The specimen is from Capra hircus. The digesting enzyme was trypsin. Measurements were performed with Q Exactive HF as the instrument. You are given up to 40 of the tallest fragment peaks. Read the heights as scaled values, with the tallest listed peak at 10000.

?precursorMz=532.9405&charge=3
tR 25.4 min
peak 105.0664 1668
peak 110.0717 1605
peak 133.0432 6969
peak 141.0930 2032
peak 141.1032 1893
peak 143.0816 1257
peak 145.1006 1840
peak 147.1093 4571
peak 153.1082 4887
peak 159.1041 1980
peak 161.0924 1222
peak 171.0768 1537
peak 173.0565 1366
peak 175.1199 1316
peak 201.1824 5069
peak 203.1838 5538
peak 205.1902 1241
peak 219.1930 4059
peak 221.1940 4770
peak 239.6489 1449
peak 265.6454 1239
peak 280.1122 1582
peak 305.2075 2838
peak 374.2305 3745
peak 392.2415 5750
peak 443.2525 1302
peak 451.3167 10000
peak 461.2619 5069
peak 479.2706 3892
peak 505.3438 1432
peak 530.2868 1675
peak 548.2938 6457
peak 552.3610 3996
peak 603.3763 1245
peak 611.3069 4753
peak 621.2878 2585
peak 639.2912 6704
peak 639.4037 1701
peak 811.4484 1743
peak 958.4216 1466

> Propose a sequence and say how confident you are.
(itraq8)-SSC(cam)FGDSTK(itraq8)
Confidence: confident, 99%

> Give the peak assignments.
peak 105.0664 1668 [?]
peak 110.0717 1605 [?]
peak 133.0432 6969 [immonium C(cam)]
peak 141.0930 2032 [?]
peak 141.1032 1893 [?]
peak 143.0816 1257 [?]
peak 145.1006 1840 [?]
peak 147.1093 4571 [?]
peak 153.1082 4887 [?]
peak 159.1041 1980 [?]
peak 161.0924 1222 [?]
peak 171.0768 1537 [?]
peak 173.0565 1366 [?]
peak 175.1199 1316 [?]
peak 201.1824 5069 [?]
peak 203.1838 5538 [?]
peak 205.1902 1241 [?]
peak 219.1930 4059 [?]
peak 221.1940 4770 [?]
peak 239.6489 1449 [?]
peak 265.6454 1239 [?]
peak 280.1122 1582 [?]
peak 305.2075 2838 [?]
peak 374.2305 3745 [?]
peak 392.2415 5750 [b1]
peak 443.2525 1302 [?]
peak 451.3167 10000 [y1]
peak 461.2619 5069 [b2-18]
peak 479.2706 3892 [b2]
peak 505.3438 1432 [?]
peak 530.2868 1675 [?]
peak 548.2938 6457 [?]
peak 552.3610 3996 [y2]
peak 603.3763 1245 [?]
peak 611.3069 4753 [a3]
peak 621.2878 2585 [b3-18]
peak 639.2912 6704 [?]
peak 639.4037 1701 [y3]
peak 811.4484 1743 [y5]
peak 958.4216 1466 [b6]

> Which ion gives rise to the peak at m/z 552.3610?
The ion at m/z 552.3610 is y2, corresponding to the last 2 residues (TK), charge 1+.